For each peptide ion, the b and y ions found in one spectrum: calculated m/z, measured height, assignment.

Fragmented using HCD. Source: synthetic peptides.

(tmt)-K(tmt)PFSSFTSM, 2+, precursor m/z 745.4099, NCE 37
150.058: 16 "y1" / 237.090: 24 "y2" / 338.138: 3 "y3" /
459.794: 43 "b4++" / 503.310: 100 "b5++" / 576.845: 69 "b6++" /
587.428: 82 "b1" / 627.368: 53 "b7++" / 670.884: 17 "b8++" /
684.481: 3 "b2" / 831.549: 7 "b3" / 903.392: 13 "y8" /
918.581: 11 "b4" / 1005.613: 22 "b5" / 1152.682: 9 "b6" /
1253.729: 4 "b7"

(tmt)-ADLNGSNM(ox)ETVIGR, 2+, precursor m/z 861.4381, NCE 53
175.119: 36 "y1" / 232.140: 16 "y2" / 301.207: 25 "b1" /
345.224: 8 "y3" / 416.234: 100 "b2" / 444.293: 13 "y4" /
529.318: 19 "b3" / 545.341: 9 "y5" / 643.361: 17 "b4" /
674.383: 2 "y6" / 700.383: 14 "b5" / 787.415: 7 "b6" /
901.458: 7 "b7"

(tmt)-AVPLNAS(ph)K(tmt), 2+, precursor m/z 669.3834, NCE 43
301.207: 100 "b1" / 376.276: 20 "y1" / 400.276: 50 "b2" /
497.328: 3 "b3" / 610.413: 3 "b4" / 724.456: 3 "b5" /
795.493: 2 "b6"

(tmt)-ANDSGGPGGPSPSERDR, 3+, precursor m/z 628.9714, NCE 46
175.119: 77 "y1" / 223.627: 9 "y3++" / 290.146: 13 "y2" /
301.207: 26 "b1" / 380.191: 12 "y6++" / 415.250: 23 "b2" /
423.707: 2 "y7++" / 446.247: 2 "y3" / 472.233: 3 "y8++" /
500.744: 6 "y9++" / 530.277: 85 "b3" / 575.290: 2 "y4" /
577.781: 5 "y11++" / 606.292: 3 "y12++" / 617.309: 20 "b4" /
634.803: 3 "y13++" / 674.331: 40 "b5" / 678.319: 11 "y14++" /
731.352: 100 "b6" / 759.374: 5 "y6" / 828.405: 8 "b7" /
846.406: 4 "y7" / 885.426: 12 "b8" / 942.448: 15 "b9" /
943.459: 4 "y8"

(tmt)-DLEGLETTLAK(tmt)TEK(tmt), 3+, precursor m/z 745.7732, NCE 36
345.197: 86 "b1" / 376.276: 59 "y1" / 458.281: 41 "b2" /
482.316: 36 "y4++" / 505.318: 23 "y2" / 517.834: 36 "y5++" /
574.376: 32 "y6++" / 587.324: 73 "b3" / 606.366: 64 "y3" /
624.900: 32 "y7++" / 644.345: 45 "b4" / 675.424: 68 "y8++" /
739.945: 64 "y9++" / 757.429: 68 "b5" / 796.487: 18 "y10++" /
815.477: 73 "b11++" / 824.998: 100 "y11++" / 866.001: 18 "b12++" /
886.472: 82 "b6" / 889.519: 64 "y12++" / 930.522: 41 "b13++" /
946.061: 86 "y13++" / 963.624: 45 "y4" / 987.520: 27 "b7" /
1034.661: 55 "y5" / 1088.567: 32 "b8" / 1147.745: 18 "y6" /
1201.651: 23 "b9" / 1248.793: 27 "y7" / 1272.688: 27 "b10" /
1349.840: 18 "y8" / 1478.883: 14 "y9"

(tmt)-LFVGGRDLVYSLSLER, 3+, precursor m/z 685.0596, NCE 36
175.119: 100 "y1" / 304.162: 7 "y2" / 343.254: 32 "b1" /
417.246: 4 "y3" / 430.271: 22 "b6++" / 434.232: 3 "y7++" /
487.785: 57 "b7++" / 490.323: 21 "b2" / 504.278: 15 "y4" /
544.327: 12 "b8++" / 589.391: 24 "b3" / 593.861: 24 "b9++" /
617.362: 15 "y5" / 646.413: 12 "b4" / 675.393: 31 "b10++" /
703.434: 11 "b5" / 704.394: 47 "y6" / 718.909: 47 "b11++" /
732.894: 15 "y13++" / 775.451: 29 "b12++" / 782.428: 17 "y14++" /
818.967: 69 "b13++" / 855.962: 61 "y15++" / 859.535: 1 "b6" /
867.457: 85 "y7" / 875.509: 15 "b14++" / 940.030: 53 "b15++" /
966.525: 35 "y8" / 1079.609: 36 "y9" / 1087.646: 1 "b8" /
1186.715: 3 "b9" / 1194.636: 26 "y10" / 1436.810: 3 "b11" /
1636.926: 1 "b13"

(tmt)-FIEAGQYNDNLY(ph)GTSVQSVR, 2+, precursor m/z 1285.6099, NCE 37
175.119: 38 "y1" / 274.187: 8 "y2" / 361.219: 17 "y3" /
377.239: 100 "b1" / 489.278: 13 "y4" / 490.323: 54 "b2" /
588.346: 8 "y5" / 619.365: 88 "b3" / 675.378: 13 "y6" /
690.402: 36 "b4" / 747.424: 23 "b5" / 776.426: 6 "y7" /
833.448: 22 "y8" / 875.482: 33 "b6" / 1038.546: 17 "b7" /
1076.477: 10 "y9" / 1152.589: 7 "b8" / 1189.561: 9 "y10" /
1267.616: 25 "b9" / 1303.604: 27 "y11" / 1381.659: 10 "b10" /
1418.631: 4 "y12" / 1494.743: 7 "b11" / 1532.674: 5 "y13" /
1695.737: 4 "y14" / 1880.818: 3 "y16"

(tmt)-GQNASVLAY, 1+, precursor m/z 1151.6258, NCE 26
287.192: 2 "b1" / 415.250: 8 "b2" / 529.293: 12 "b3" /
600.330: 24 "b4" / 687.362: 42 "b5" / 786.431: 84 "b6" /
899.515: 100 "b7" / 970.552: 88 "b8"

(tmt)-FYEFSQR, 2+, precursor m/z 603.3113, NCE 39
175.119: 100 "y1" / 303.178: 10 "y2" / 377.239: 40 "b1" /
390.210: 8 "y3" / 537.278: 26 "y4" / 540.302: 22 "b2" /
666.321: 6 "y5" / 669.345: 52 "b3" / 816.413: 17 "b4" /
829.384: 14 "y6" / 903.445: 9 "b5"

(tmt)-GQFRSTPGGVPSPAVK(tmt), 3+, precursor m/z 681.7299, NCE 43
287.192: 8 "b1" / 322.221: 41 "y4++" / 359.714: 12 "b4++" /
365.737: 4 "y5++" / 376.276: 100 "y1" / 403.230: 3 "b5++" /
414.263: 4 "y6++" / 415.250: 17 "b2" / 453.753: 4 "b6++" /
475.344: 65 "y2" / 530.790: 5 "b8++" / 546.381: 48 "y3" /
559.301: 40 "b9++" / 562.319: 8 "b3" / 608.835: 15 "b10++" /
643.434: 68 "y4" / 657.362: 7 "b11++" / 700.878: 11 "b12++" /
718.420: 5 "b4" / 730.466: 19 "y5" / 741.435: 1 "y13++" /
749.404: 2 "b13++" / 784.923: 5 "b14++" / 805.452: 1 "b5" /
827.519: 26 "y6" / 834.457: 2 "b15++" / 906.500: 2 "b6" /
1060.574: 2 "b8" / 1117.595: 12 "b9" / 1137.683: 2 "y10" /
1216.664: 8 "b10"

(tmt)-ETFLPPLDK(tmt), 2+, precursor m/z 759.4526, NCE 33
351.223: 1 "y4++" / 359.213: 22 "b1" / 376.276: 62 "y1" /
399.750: 9 "y5++" / 460.260: 19 "b2" / 491.303: 8 "y2" /
580.350: 3 "y8++" / 604.387: 3 "y3" / 607.329: 54 "b3" /
701.440: 16 "y4" / 720.413: 87 "b4" / 798.492: 100 "y5" /
817.466: 3 "b5" / 911.576: 7 "y6" / 1058.645: 3 "y7" /
1142.630: 6 "b8" / 1159.692: 4 "y8"

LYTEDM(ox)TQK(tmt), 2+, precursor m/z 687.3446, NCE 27
277.155: 28 "b2" / 376.276: 42 "y1" / 378.202: 13 "b3" /
434.226: 9 "y5++" / 504.334: 34 "y2" / 507.245: 5 "b4" /
549.271: 100 "y7++" / 605.382: 37 "y3" / 622.272: 12 "b5" /
630.803: 23 "y8++" / 752.417: 20 "y4" / 867.444: 43 "y5" /
996.487: 22 "y6" / 998.414: 5 "b8" / 1097.535: 34 "y7"